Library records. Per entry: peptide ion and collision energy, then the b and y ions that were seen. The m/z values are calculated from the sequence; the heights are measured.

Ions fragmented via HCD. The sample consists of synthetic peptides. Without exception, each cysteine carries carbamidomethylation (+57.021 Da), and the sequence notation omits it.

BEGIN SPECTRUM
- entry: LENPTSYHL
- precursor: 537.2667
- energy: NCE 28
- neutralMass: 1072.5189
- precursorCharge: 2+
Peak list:
132.102 [70] y1+
243.134 [869] b2+
269.161 [249] y2+
357.177 [224] b3+
359.182 [315] y6++
416.203 [205] y7++
432.224 [96] y3+
519.256 [143] y4+
620.304 [129] y5+
717.357 [999] y6+
831.400 [845] y7+
942.432 [53] b8+
960.442 [158] y8+
END SPECTRUM

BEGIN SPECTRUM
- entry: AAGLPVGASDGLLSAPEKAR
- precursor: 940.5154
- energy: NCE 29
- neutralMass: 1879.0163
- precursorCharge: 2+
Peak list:
143.081 [14] b2+
175.119 [17] y1+
200.103 [148] b3+
246.156 [15] y2+
313.187 [85] b4+
374.251 [24] y3+
410.240 [17] b5+
509.308 [46] b6+
521.306 [6] y10++
566.330 [29] b7+
600.346 [127] y5+
622.336 [7] y12++
637.367 [23] b8+
671.383 [56] y6+
686.365 [62] y14++
724.399 [10] b9+
735.899 [10] y15++
758.416 [116] y7+
784.426 [999] y16++
839.426 [40] b10+
840.968 [42] y17++
869.478 [65] y18++
871.500 [89] y8+
896.447 [9] b11+
904.997 [12] y19++
984.584 [22] y9+
1009.531 [15] b12+
1041.605 [179] y10+
1122.615 [16] b13+
1156.632 [67] y11+
1243.664 [144] y12+
1280.684 [9] b15+
1314.701 [57] y13+
1371.723 [207] y14+
1470.791 [45] y15+
1567.844 [344] y16+
END SPECTRUM

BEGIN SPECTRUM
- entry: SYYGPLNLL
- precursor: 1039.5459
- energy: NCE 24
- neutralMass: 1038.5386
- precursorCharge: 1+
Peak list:
251.103 [10] b2+
359.229 [23] y3+
414.166 [10] b3+
471.187 [30] b4+
568.240 [24] b5+
569.366 [527] y5+
626.387 [750] y6+
681.324 [206] b6+
789.451 [734] y7+
795.367 [294] b7+
908.451 [999] b8+
952.514 [13] y8+
END SPECTRUM

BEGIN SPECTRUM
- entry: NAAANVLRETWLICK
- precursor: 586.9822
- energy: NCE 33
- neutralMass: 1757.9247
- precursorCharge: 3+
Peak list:
147.113 [354] y1+
186.087 [491] b2+
257.124 [174] b3+
307.143 [918] y2+
360.199 [69] y5++
420.228 [278] y3+
533.312 [161] y4+
553.295 [73] y8++
609.837 [193] y9++
659.371 [126] y10++
716.392 [317] y11++
719.391 [115] y5+
751.911 [780] y12++
787.430 [999] y13++
810.458 [27] b8+
820.439 [37] y6+
822.948 [206] y14++
END SPECTRUM

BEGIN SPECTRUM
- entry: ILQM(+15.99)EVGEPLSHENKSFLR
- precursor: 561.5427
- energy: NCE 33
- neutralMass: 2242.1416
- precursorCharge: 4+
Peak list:
175.119 [65] y1+
227.175 [82] b2+
261.655 [7] y4++
288.203 [28] y2+
355.234 [58] b3+
382.724 [20] y6++
443.242 [340] y11+++
447.246 [9] y7++
502.269 [69] b4+
505.263 [19] y13+++
515.775 [112] y8++
522.303 [112] y4+
538.286 [13] y14+++
559.291 [329] y9++
615.833 [159] y10++
630.312 [28] y16+++
631.312 [152] b5+
650.398 [16] y5+
664.359 [999] y11++
672.998 [8] y17+++
728.881 [38] y12++
730.380 [41] b6+
757.392 [326] y13++
764.441 [61] y6+
787.402 [46] b7+
806.926 [54] y14++
871.447 [27] y15++
893.484 [77] y7+
916.444 [17] b8+
944.965 [16] y16++
1030.543 [41] y8+
1117.575 [53] y9+
1230.659 [12] y10+
END SPECTRUM

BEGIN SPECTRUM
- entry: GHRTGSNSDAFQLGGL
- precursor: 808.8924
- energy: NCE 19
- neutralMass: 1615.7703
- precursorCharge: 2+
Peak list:
189.123 [39] y2+
195.088 [34] b2+
246.145 [30] y3+
351.189 [44] b3+
359.229 [177] y4+
452.236 [33] b4+
487.287 [109] y5+
492.218 [20] b10++
565.752 [33] b11++
629.782 [542] b12++
634.356 [59] y6+
686.324 [999] b13++
705.393 [60] y7+
710.333 [46] b7+
714.834 [521] b14++
743.345 [478] b15++
780.382 [165] y15++
907.452 [22] y9+
912.392 [99] b9+
983.429 [114] b10+
1130.497 [150] b11+
1258.556 [213] b12+
1422.697 [37] y14+
END SPECTRUM